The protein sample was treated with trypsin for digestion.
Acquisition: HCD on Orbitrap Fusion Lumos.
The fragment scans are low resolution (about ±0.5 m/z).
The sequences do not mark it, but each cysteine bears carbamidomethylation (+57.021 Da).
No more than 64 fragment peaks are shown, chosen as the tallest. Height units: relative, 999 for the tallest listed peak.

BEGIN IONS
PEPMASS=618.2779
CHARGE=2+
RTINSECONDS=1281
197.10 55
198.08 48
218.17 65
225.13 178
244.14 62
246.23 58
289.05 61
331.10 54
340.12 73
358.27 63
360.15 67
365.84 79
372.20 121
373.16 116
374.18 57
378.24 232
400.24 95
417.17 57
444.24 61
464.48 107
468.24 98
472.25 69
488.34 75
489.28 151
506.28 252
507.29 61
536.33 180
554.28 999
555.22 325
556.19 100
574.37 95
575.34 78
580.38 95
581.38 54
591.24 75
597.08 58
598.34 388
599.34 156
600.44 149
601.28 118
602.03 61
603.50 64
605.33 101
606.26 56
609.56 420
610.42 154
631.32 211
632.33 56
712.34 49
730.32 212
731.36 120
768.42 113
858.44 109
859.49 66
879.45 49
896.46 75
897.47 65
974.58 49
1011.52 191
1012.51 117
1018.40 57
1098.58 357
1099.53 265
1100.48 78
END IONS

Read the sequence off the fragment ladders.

The precursor has m/z 618.2779 and charge 2+, which gives a neutral mass of 1234.541 Da.

y ions read from the C-terminal end; the starting point is water plus a proton (19.018):
y2 218.17: +199.15 = a gap that may be A + K/Q (this step gives no order)
y3 378.24: +160.07 = C(+57.02)
y4 506.28: +128.04 = K/Q
y5 605.33: +99.05 = V
y6 768.42: +163.09 = Y
y7 896.46: +128.04 = K/Q
y8 1011.52: +115.06 = D
y9 1098.58: +87.06 = S
MH+ - last y ion: 136.97 = H

The b ions, taken from the N-terminus, build up from a proton (1.007):
b2 225.13: +224.12 = a gap that may be H + S (this step gives no order)
b3 340.12: +114.99 = D
b4 468.24: +128.12 = K/Q
b5 631.32: +163.08 = Y
b6 730.32: +99.00 = V
b7 858.44: +128.12 = K/Q
b8 1018.40: +159.96 = C(+57.02)
Step from the last b ion to MH+ less water: 199.14 = a gap that may be A + K/Q (this step gives no order)

These steps get as far as HSD(K/Q)YV(K/Q)C{199.15}, leaving the gaps open.

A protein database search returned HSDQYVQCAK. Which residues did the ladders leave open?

AK weighs 199.132, for the gap of 199.15.
Whole peptide: calculated 1234.540 Da, measured 1234.541.

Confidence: 0.99
Fragment assignments: 197.10 [a2]; 218.17 [y2]; 225.13 [b2]; 340.12 [b3]; 360.15 [y3-18]; 378.24 [y3]; 468.24 [b4]; 488.34 [y4-18]; 489.28 [y4-17]; 506.28 [y4]; 507.29 [y4 13C]; 605.33 [y5]; 609.56 [precursor-18^2+]; 631.32 [b5]; 632.33 [b5 13C]; 712.34 [b6-18]; 730.32 [b6]; 731.36 [b6 13C]; 768.42 [y6]; 858.44 [b7]; 859.49 [b7 13C]; 879.45 [y7-17]; 896.46 [y7]; 1011.52 [y8]; 1012.51 [y8 13C]; 1018.40 [b8]; 1098.58 [y9]; 1099.53 [y9 13C]